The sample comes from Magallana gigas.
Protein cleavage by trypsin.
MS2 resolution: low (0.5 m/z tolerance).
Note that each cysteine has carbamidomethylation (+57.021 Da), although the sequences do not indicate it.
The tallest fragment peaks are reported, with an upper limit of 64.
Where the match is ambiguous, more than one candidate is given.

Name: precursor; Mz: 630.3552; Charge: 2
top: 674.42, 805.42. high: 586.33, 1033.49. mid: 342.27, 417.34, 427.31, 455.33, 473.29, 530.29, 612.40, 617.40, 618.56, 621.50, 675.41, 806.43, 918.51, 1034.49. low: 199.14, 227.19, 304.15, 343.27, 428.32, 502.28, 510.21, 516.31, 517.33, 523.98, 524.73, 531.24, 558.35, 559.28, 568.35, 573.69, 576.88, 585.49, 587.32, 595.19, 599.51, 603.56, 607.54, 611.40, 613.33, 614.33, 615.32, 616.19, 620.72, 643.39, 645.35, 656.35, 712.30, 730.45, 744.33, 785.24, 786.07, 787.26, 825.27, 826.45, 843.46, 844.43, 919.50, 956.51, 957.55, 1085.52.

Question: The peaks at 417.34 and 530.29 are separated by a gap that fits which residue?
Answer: The interval measures 112.95 and matches leucine or isoleucine (L/I), residue mass 113.08.

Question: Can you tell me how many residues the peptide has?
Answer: Residue count: 11.

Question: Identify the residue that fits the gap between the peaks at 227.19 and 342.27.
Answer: Subtraction gives 115.08, which matches the residue mass of aspartate (D) (115.03).

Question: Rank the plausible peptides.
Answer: LLDIMGSLLER, 0.99

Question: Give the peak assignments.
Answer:
304.15	y2
417.34	y3
530.29	y4
617.40	y5
674.42	y6
805.42	y7
918.51	y8
1033.49	y9
517.33	y9(2+)
227.19	b2
342.27	b3
455.33	b4
586.33	b5
643.39	b6
730.45	b7
843.46	b8
956.51	b9
1085.52	b10
656.35	y6-18
568.35	b5-18
712.30	b7-18
199.14	a2
427.31	a4
558.35	a5
615.32	a6
621.50	p-18(2+)
531.24	y4+i
587.32	b5+i
618.56	y5+i
675.41	y6+i
806.43	y7+i
844.43	b8+i
919.50	y8+i
957.55	b9+i
1034.49	y9+i

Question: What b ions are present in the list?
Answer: b2, b3, b4, b5, b6, b7, b8, b9 and b10.

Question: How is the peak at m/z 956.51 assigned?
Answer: The ion b9 accounts for m/z 956.51: the first 9 residues (LLDIMGSLL), charge 1+.